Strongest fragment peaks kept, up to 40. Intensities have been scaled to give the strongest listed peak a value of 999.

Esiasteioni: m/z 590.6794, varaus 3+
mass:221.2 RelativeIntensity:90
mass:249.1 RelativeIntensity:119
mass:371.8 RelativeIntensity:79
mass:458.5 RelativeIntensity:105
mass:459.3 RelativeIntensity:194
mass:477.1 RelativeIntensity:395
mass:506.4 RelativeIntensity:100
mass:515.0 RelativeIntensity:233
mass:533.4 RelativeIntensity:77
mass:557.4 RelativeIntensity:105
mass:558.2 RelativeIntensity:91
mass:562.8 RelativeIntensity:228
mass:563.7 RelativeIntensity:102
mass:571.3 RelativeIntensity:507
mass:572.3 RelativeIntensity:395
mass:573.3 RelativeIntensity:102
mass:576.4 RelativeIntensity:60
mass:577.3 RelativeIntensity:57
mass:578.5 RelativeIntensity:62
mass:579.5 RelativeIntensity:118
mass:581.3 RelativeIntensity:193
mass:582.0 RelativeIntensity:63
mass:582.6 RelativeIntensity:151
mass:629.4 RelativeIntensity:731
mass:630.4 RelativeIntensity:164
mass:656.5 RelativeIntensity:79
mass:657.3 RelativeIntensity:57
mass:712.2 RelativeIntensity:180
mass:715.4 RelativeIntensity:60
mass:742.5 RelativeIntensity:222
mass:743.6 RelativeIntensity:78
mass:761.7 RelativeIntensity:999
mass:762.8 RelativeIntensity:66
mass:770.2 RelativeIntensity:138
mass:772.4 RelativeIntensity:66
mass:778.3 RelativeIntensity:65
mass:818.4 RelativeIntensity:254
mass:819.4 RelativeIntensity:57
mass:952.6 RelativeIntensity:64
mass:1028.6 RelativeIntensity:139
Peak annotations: 459.3 -> y4, 629.4 -> y6, 742.5 -> y7, 371.8 -> y7^2, 952.6 -> y9, 477.1 -> y9^2, 533.4 -> y10^2, 712.2 -> y13^2, 761.7 -> y14^2, 557.4 -> y15^3, 249.1 -> b2, 818.4 -> b7, 458.5 -> b8^2, 1028.6 -> b9, 515.0 -> b9^2, 571.3 -> b10^2, 656.5 -> b12^2, 770.2 -> b14^2, 562.8 -> b10-NH3^2 or b10-H2O^2, 630.4 -> y6+i, 743.6 -> y7+i, 819.4 -> b7+i
Interpretation: TFVDNKIPILGINLGR
Conf.: high
Modifications: none | Elemental formula: C81H136N22O22 | Bond coverage: 10 of 15 | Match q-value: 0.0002 | Residues whose order the peaks leave open: D4-K6, G11-I12, N13-L14, G15-R16

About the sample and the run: Species in the dataset: Bathymodiolus thermophilus and Bathymodiolus azoricus. The sample: material: gill tissue. Digested with trypsin. Fragments were measured at unit resolution, so match them within 0.5 m/z.